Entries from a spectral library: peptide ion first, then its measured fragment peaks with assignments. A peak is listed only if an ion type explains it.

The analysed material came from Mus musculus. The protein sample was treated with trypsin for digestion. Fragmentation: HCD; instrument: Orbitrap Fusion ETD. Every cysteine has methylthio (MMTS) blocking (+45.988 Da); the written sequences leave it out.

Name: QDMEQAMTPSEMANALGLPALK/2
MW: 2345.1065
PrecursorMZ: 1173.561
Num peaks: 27
169.097 10 int(PA)
244.092 17 b2
261.090 10 int(ME)
282.181 8 int(LPA)
358.107 16 b3-NH3
375.134 16 b3
389.150 10 int(MEQ)
428.287 84 y4
486.166 12 b4-H2O
487.153 17 b4-NH3
504.177 23 b4
598.394 32 y6
614.226 14 b5-H2O
615.211 17 b5-NH3
632.236 9 b5
685.264 13 b6-H2O
686.249 46 b6-NH3
703.276 16 b6
711.480 17 y7
782.516 10 y8
896.561 10 y9
917.354 9 b8-H2O
1098.633 10 y11
1411.769 100 y14
1512.819 36 y15
1643.859 18 y16
1714.895 11 y17
Estimated confidence: confident, 99%